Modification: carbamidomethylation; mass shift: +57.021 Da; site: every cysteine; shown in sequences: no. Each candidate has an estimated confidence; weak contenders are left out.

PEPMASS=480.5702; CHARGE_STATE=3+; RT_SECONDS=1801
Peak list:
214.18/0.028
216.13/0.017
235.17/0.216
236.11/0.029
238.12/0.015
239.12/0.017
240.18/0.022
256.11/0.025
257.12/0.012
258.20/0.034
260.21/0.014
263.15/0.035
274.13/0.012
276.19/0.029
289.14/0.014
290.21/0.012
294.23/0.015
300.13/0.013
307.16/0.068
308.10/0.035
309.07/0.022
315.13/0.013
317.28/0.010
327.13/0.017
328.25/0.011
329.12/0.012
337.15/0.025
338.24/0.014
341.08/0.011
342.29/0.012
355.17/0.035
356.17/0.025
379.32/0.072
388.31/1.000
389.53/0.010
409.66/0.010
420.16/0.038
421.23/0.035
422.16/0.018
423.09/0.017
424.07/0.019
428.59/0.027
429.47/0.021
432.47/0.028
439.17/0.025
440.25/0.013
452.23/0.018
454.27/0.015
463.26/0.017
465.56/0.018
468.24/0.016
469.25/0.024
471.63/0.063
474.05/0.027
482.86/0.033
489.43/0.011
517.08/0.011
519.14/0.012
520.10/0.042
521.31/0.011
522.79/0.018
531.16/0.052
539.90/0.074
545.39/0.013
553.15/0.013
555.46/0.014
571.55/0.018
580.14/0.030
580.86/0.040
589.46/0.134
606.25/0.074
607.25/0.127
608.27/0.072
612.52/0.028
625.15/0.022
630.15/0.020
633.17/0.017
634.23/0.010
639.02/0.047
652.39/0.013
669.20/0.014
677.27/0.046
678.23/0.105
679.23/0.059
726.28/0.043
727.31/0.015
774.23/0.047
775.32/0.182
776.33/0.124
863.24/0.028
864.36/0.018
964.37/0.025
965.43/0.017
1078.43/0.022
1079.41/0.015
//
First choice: YVVNTHTWYEK
Probability: 99%
Alternatives: none in contention
Modified residues: none
Backbone bonds with an ion: 7 of 10
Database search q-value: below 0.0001
Protein: Uncharacterized protein YxnB (yxnB, O34704)
Protein's organism: Bacillus subtilis
Precursor neutral mass: 1438.689 Da
Peak labels:
y2: 276.19
y3: 439.17
y5: 726.28
y6 2+: 432.47
y7: 964.37
y7 2+: 482.86
y8: 1078.43
y8 2+: 539.90
y9 2+: 589.46
b2: 263.15
y2-H2O: 258.20
y4-H2O: 607.25
a2: 235.17
y5 13C: 727.31
y7 13C: 965.43
y8 13C: 1079.41

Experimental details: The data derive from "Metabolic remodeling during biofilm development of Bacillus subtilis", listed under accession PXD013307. The sample was prepared from Bacillus subtilis subsp. subtilis NCIB 3610 = ATCC 6051 = DSM 10. The sample: strain: NCIB 3610; material: pellicle biofilm cells; time: 28 h. enzyme=trypsin. Peptide fragmentation: HCD. Fragment m/z values are accurate only to about 0.5.